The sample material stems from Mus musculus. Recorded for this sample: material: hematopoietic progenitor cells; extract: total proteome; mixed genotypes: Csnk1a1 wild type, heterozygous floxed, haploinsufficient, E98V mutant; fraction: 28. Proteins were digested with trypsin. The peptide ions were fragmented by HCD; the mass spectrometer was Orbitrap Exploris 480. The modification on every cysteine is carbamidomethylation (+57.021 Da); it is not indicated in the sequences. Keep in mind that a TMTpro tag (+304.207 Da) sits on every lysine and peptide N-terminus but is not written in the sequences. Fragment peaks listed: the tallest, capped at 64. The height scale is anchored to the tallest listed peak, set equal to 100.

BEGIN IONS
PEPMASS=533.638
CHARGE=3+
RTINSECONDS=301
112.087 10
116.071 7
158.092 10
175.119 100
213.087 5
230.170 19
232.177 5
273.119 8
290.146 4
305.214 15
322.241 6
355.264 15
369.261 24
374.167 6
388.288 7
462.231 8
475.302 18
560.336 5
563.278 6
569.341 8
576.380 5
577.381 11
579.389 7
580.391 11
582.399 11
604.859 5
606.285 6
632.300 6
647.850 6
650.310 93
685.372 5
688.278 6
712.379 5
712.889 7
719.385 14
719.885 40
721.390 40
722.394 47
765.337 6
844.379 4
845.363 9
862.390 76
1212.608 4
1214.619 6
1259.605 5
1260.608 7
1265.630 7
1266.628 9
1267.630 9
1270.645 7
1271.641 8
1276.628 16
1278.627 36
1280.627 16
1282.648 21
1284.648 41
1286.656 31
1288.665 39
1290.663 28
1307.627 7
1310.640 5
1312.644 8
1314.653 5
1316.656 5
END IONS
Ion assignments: 175.119 -> y1, 290.146 -> y2, 462.231 -> y4, 563.278 -> y5, 650.310 -> y6, 765.337 -> y7, 862.390 -> y8, 369.261 -> b1++, 475.302 -> b3++, 569.341 -> b5++, 604.859 -> b6++, 158.092 -> y1-NH3, 273.119 -> y2-NH3, 374.167 -> y3-NH3, 632.300 -> y6-H2O, 844.379 -> y8-H2O, 845.363 -> y8-NH3, 560.336 -> b5-H2O++, 112.087 -> imm. R-NH3, 305.214 -> tag ion
Sequences that fit:
- KPDSTATDR | 99%
PTMs: only the fixed ones
Formula: C55[13C]14H117N15[15N]4O23
Calculated monoisotopic mass: 1597.8921 Da
Bonds covered: 8 of 8
Order taken from the database: none